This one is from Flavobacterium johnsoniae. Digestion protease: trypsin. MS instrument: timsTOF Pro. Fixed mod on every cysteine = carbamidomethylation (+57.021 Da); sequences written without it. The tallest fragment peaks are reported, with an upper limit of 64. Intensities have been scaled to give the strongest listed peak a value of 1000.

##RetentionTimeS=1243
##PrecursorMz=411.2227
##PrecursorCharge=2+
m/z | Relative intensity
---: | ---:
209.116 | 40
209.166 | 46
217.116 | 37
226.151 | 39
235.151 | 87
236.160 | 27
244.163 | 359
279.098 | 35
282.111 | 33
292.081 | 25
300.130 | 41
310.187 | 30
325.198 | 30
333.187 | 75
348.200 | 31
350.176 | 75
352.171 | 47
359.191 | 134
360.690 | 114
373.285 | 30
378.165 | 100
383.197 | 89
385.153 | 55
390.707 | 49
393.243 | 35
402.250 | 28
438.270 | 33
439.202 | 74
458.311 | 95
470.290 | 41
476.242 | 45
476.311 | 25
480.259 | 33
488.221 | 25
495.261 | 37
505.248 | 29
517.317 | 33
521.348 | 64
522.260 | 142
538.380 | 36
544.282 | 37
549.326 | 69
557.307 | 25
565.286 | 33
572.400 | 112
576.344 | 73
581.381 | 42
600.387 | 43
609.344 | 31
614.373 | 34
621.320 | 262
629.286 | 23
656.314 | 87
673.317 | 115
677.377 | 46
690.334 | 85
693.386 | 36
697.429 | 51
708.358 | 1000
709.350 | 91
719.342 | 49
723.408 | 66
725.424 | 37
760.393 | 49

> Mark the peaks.
244.163 y_2, 359.191 y_3, 522.260 y_4, 621.320 y_5, 708.358 y_6, 690.334 y_6-H2O, 279.098 int(YD), 378.165 int(VYD)

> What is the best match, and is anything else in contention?
ISVYDPK [almost certain, 99%]

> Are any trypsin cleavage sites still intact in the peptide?
Zero missed sites.

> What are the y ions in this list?
y2, y3, y4, y5 and y6.

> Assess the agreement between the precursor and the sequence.
We calculate m/z 411.2238, so the error is -2.7 ppm.

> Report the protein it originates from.
UDP-glucose 6-dehydrogenase (BKM63_03130, A0A1J7BX43), residues 365 to 371; the same sequence is also encoded elsewhere (other genes: 1).